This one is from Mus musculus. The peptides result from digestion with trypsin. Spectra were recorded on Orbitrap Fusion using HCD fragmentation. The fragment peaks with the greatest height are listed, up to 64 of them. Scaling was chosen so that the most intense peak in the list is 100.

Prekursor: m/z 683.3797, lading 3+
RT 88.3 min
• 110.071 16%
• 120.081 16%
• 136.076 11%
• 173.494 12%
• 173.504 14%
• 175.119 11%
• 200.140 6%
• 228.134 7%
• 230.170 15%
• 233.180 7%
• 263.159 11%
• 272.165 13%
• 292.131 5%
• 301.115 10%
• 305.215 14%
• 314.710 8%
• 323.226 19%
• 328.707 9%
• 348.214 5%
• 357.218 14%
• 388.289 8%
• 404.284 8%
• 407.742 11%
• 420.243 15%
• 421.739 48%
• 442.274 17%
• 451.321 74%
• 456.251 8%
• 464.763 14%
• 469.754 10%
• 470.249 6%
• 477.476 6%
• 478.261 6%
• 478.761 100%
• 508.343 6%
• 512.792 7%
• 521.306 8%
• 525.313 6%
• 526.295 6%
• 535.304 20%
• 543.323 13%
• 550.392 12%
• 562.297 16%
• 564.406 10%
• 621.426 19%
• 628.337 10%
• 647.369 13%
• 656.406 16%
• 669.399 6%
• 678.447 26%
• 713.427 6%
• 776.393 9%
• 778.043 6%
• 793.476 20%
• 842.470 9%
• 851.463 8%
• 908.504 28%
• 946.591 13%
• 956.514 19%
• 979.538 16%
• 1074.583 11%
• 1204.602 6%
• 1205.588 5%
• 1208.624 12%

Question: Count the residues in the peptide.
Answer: A total of 14 residues.

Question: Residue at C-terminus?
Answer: The residue is lysine (K).

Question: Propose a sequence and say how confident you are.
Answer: (tmtpro)-HTLGENIADN(deam)GGLK(tmtpro) (confidence 0.99)

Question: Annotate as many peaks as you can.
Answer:
110.07 immonium H
200.14 internal-NI-CO
228.13 internal-NI
263.16 b2-H2O 2+
272.17 b2 2+
301.12 internal-GEN
305.22 tag ion
328.71 b3 2+
348.21 b4-H2O 2+
357.22 b4 2+
421.74 b5 2+
442.27 b1
451.32 y1
469.75 b6-H2O 2+
470.25 b6-NH3 2+
478.76 b6 2+
525.31 b2-H2O
526.30 b7-H2O 2+
535.30 b7 2+
543.32 b2
564.41 y2
621.43 y3
628.34 b9 2+
656.41 b3
678.45 y4
713.43 b4
793.48 y5
842.47 b5
908.50 y6
956.51 b6
979.54 y7

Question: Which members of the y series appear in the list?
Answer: y1, y2, y3, y4, y5, y6 and y7.

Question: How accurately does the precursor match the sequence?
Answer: Calculation gives m/z 683.3804, hence an error of -1.1 ppm.

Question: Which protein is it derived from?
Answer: Endothelin-converting enzyme 1 (Ece1, Q4PZA2), residues 662 to 675.